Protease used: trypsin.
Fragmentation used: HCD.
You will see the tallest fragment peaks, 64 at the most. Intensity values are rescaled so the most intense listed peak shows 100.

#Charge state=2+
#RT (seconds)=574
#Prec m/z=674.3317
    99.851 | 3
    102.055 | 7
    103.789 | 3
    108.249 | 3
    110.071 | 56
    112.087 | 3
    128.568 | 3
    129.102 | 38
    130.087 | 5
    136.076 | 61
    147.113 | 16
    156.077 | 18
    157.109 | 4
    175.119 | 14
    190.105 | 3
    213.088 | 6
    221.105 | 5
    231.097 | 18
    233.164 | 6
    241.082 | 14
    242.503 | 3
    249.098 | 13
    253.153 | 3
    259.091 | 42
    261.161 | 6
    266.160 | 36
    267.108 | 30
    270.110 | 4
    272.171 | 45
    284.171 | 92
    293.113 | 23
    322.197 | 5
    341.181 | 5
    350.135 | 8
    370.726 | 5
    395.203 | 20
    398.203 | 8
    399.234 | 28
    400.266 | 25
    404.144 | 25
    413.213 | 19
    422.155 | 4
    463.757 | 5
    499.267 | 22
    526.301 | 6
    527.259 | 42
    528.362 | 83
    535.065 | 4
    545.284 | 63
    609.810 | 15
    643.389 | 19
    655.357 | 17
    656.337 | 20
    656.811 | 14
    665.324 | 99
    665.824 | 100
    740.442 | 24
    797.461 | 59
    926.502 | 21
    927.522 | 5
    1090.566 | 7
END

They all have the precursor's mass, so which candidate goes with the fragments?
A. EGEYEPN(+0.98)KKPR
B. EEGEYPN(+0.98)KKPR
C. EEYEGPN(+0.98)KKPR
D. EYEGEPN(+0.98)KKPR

C
Totals of matched b and y ions: 9 for A, 11 for B, 16 for C and 13 for D.

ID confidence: 99%
Fragment assignments:
m/z 102.06: a1
m/z 112.09: R-NH3 immonium
m/z 136.08: Y immonium
m/z 157.11: y1-H2O
m/z 175.12: y1
m/z 213.09: internal PN(+0.98)
m/z 231.10: a2
m/z 241.08: b2-H2O
m/z 259.09: b2
m/z 270.11: internal GPN(+0.98)
m/z 272.17: y2
m/z 293.11: internal EY
m/z 322.20: y5²⁺
m/z 341.18: internal PN(+0.98)K
m/z 350.14: internal YEG
m/z 370.73: y6²⁺
m/z 398.20: internal GPN(+0.98)K
m/z 399.23: y7²⁺
m/z 400.27: y3
m/z 404.14: b3-H2O
m/z 422.16: b3
m/z 463.76: y8²⁺
m/z 528.36: y4
m/z 545.28: y9²⁺
m/z 609.81: y10²⁺
m/z 643.39: y5
m/z 665.32: prec-H2O²⁺
m/z 665.82: prec-NH3²⁺
m/z 740.44: y6
m/z 797.46: y7
m/z 926.50: y8